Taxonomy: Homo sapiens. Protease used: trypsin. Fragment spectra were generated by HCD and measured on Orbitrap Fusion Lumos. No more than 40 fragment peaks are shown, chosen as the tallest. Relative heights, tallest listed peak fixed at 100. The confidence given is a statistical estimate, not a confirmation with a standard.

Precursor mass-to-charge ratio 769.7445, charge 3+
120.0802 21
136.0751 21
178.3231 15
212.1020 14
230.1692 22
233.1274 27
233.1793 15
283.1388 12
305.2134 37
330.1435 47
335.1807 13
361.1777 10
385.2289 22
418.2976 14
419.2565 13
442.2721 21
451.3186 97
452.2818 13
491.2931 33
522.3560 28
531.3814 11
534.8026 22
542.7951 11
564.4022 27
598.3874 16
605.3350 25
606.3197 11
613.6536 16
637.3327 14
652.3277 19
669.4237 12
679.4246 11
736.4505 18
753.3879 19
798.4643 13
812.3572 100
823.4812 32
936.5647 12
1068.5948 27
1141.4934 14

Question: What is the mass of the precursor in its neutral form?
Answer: The expression (m/z − 1.00728) × 3 evaluates to 2306.212 Da.

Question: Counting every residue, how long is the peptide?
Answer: Number of residues: 15.

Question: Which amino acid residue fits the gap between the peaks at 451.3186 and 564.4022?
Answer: The observed gap, 113.0836, agrees with the residue mass of leucine or isoleucine (L/I), 113.0841.

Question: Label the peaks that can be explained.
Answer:
* 451.32 = y1 +K[TMTpro]
* 564.40 = y2 +I
* 679.42 = y3 +D
* 736.45 = y4 +G
* 823.48 = y5 +S
* 936.56 = y6 +I
* 652.33 = b3 +[TMTpro]-EM[Oxidation]A
* 812.36 = b4 +C[Carbamidomethyl]
* 1141.49 = b7-H2O
* 136.08 = immonium Y
* 305.21 = intact tag

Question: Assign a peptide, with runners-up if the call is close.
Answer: [TMTpro]-EM[Oxidation]AC[Carbamidomethyl]PYSVLISGDIK[TMTpro]
Assignment confidence: 0.99

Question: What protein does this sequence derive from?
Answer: Protein FAM98B (FAM98B, Q52LJ0), residues 90 to 104.